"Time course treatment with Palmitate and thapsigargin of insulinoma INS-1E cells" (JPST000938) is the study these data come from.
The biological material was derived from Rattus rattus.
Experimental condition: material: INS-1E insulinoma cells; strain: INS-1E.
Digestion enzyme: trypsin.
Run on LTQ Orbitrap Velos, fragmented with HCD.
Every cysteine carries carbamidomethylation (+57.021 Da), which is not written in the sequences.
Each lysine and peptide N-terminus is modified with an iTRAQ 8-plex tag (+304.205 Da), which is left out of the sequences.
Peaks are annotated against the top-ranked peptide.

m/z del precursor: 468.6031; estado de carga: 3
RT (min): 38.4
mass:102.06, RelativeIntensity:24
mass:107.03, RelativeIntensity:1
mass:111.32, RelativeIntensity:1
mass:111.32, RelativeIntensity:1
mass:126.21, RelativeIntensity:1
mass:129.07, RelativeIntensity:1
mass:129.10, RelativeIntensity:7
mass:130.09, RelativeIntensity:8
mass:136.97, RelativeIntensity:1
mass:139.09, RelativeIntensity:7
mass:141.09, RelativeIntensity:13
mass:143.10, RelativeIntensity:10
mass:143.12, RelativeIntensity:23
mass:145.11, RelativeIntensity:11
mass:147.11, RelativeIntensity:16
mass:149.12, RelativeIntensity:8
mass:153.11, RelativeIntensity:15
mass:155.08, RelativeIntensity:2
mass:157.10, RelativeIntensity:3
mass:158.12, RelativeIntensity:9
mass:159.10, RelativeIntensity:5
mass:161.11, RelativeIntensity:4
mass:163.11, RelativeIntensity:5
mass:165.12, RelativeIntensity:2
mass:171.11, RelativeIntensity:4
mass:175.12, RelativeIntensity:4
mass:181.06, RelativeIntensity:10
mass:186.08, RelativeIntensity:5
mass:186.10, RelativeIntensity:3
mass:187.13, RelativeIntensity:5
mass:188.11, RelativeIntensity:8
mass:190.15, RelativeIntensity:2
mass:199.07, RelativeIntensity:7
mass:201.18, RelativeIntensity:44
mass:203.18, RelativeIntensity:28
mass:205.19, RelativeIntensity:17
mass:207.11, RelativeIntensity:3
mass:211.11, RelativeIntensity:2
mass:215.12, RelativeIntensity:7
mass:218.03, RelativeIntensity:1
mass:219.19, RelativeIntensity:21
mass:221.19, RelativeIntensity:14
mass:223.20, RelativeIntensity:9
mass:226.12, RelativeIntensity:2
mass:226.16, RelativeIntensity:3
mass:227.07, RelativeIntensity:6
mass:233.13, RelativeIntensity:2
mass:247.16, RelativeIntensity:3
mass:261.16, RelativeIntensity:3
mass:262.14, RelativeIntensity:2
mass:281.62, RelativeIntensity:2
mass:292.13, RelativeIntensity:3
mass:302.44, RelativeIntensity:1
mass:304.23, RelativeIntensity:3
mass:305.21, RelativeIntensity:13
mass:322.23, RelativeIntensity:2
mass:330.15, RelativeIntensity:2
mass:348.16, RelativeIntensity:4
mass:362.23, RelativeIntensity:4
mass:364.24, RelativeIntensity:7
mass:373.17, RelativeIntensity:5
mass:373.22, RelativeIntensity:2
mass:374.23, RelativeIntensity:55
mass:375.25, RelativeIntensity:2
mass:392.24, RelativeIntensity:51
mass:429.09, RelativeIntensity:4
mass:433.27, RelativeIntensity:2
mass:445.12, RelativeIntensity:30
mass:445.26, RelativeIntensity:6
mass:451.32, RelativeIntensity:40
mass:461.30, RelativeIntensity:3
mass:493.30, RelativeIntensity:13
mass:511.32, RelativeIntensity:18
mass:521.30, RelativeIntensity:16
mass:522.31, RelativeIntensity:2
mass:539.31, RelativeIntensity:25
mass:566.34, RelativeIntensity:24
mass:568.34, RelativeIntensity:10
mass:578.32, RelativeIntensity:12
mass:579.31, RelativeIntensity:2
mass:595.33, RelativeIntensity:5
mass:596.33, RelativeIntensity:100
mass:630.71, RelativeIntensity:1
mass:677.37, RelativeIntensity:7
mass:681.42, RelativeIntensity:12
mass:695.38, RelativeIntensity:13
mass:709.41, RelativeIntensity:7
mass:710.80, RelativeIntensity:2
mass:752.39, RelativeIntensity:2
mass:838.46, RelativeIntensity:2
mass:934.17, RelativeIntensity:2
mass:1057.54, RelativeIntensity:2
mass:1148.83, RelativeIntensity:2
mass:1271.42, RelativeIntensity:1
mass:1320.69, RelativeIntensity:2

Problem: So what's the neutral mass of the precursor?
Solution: The expression (m/z − 1.00728) × 3 evaluates to 1402.787 Da.

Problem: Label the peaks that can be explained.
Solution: 596.33 -> b3, 392.24 -> b1, 451.32 -> y1, 539.31 -> b2, 102.06 -> imm(E), 566.34 -> y2, 511.32 -> a2, 521.30 -> b2-H2O, 305.21 -> whole tag, 695.38 -> y3, 578.32 -> b3-H2O, 681.42 -> a4, 568.34 -> a3, 677.37 -> y3-H2O, 709.41 -> b4, 364.24 -> a1, 226.16 -> y1(2+), 522.31 -> b2-H2O M+1, 838.46 -> b5

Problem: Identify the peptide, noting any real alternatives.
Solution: SFGIEDK [99%]

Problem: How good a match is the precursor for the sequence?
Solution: The calculated m/z is 468.6045, so the error is -3.0 ppm.

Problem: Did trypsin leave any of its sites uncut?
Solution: Missed cleavages: none.

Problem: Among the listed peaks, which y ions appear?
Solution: y1, y2 and y3.

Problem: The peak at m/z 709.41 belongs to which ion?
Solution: The peak at m/z 709.41 is b4: the first 4 residues (SFGI), charge 1+.